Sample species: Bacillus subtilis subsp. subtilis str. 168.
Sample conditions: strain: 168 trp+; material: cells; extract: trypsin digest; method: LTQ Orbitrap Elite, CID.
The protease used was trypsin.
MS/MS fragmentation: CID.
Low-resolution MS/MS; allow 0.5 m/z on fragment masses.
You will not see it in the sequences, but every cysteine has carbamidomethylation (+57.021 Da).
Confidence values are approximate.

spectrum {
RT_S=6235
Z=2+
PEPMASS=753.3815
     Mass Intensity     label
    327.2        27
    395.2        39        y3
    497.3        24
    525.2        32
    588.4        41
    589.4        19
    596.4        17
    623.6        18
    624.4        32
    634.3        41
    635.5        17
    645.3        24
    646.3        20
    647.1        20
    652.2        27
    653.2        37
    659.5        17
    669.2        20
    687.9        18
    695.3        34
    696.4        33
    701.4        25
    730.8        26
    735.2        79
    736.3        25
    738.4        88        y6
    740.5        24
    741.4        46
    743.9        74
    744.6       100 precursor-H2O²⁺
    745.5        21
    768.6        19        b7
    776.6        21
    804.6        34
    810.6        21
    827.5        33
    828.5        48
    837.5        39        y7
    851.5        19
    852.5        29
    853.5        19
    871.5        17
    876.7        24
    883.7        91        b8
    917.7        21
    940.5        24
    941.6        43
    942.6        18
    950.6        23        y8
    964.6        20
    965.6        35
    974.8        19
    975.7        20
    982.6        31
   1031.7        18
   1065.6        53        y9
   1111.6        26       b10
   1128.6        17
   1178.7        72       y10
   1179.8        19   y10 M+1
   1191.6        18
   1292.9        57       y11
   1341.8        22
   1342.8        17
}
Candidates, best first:
1. NVNLDLVDEVGYR - 99%
Modifications: none; Calculated mass: 1504.7522 Da; Mass error: -2.5 ppm; Matched intensity: 30%; Backbone bonds with an ion: 8 of 12; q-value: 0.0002